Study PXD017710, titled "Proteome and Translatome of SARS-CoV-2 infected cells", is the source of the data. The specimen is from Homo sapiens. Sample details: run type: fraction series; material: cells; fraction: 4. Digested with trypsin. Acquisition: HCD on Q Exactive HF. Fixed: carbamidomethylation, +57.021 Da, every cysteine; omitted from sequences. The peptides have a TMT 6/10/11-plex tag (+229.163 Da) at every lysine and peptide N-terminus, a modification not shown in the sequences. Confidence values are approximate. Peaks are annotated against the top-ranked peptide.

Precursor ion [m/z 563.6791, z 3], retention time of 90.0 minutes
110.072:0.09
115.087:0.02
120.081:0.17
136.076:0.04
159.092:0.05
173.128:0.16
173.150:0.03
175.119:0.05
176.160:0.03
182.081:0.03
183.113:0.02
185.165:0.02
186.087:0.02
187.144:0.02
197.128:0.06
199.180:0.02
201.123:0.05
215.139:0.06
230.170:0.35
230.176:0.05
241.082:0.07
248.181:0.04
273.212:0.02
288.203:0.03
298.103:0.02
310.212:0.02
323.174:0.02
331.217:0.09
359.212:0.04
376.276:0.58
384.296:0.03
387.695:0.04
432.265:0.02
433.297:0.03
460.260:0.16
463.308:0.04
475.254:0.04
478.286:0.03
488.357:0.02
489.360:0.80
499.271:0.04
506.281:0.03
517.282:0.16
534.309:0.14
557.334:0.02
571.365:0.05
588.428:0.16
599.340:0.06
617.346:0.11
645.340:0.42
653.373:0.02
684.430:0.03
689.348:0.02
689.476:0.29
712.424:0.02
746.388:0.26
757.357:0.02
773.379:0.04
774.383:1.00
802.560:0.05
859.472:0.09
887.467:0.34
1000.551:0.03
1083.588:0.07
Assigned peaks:
376.276	y1 +K
489.360	y2 +I
588.428	y3 +V
689.476	y4 +T
802.560	y5 +I
331.217	b1 +T
460.260	b2 +E
517.282	b3 +G
645.340	b4 +Q
774.383	b5 +E
887.467	b6 +L
1000.551	b7 +I
499.271	b3-H2O
757.357	b5-NH3
1083.588	b8-H2O
432.265	a2
617.346	a4
746.388	a5
859.472	a6
173.128	int TV-CO
183.113	int TV-H2O
186.087	int GQ
187.144	int IT-CO
197.128	int IT-H2O
201.123	int TV
215.139	int IT
230.170	cleaved tag
Candidate: TEGQELITVIK
Confidence: very strong, 99%
Modifications: only the fixed ones
Formula: C70[13C]8H135N15[15N]2O23
Theoretical neutral mass: 1688.0126 Da
Share of listed intensity explained: 78%
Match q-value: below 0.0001
Source protein: Interferon gamma receptor 1 (IFNGR1, P15260)
Protein's organism: Homo sapiens
Measured neutral mass: 1688.015 Da
Residues the ladder does not order: none